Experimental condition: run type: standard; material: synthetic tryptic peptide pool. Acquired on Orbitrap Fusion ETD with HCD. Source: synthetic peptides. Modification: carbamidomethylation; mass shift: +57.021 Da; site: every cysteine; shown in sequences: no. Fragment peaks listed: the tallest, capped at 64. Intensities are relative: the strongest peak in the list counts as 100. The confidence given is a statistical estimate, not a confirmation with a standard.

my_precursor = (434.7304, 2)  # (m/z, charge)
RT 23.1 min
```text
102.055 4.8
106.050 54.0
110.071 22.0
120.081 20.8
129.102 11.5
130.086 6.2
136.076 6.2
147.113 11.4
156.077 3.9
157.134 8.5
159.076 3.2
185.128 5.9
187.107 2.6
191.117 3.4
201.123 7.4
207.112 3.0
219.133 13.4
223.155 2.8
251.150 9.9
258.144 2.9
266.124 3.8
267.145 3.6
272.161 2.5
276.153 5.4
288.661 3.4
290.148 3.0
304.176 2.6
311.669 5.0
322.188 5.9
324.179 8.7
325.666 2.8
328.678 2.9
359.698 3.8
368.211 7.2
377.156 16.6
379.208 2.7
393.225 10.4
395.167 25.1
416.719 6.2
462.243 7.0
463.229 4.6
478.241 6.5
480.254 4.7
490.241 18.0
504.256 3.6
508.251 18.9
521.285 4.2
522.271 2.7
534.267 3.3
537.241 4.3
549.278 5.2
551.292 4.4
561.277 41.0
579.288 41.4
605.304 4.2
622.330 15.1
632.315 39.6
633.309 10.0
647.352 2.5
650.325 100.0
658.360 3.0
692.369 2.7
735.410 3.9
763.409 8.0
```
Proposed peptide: EQHLAALS
Certainty: 99%
Formula: C37H61N11O13; Error: +1.4 ppm; Intensity explained: 74%; Backbone bonds with an ion: 5 of 7; Measured neutral mass: 867.446 Da; Cleavage: one end was not made by the enzyme; Residues the ladder does not order: E1-H3
Assigned peaks:
- 102.055: a_1
- 106.050: y_1
- 110.071: H immonium
- 157.134: internal LA-CO
- 185.128: internal LA
- 201.123: y_2-H2O
- 219.133: y_2
- 223.155: internal HL-CO
- 251.150: internal HL
- 266.124: internal QH
- 272.161: y_3-H2O
- 290.148: b_5++
- 322.188: internal HLA
- 325.666: b_6++
- 377.156: b_3-H2O
- 379.208: internal QHL
- 393.225: internal HLAA
- 395.167: b_3
- 480.254: a_4
- 490.241: b_4-H2O
- 508.251: b_4
- 551.292: a_5
- 561.277: b_5-H2O
- 579.288: b_5
- 622.330: a_6
- 632.315: b_6-H2O
- 633.309: b_6-H2O iso1
- 650.325: b_6
- 735.410: a_7
- 763.409: b_7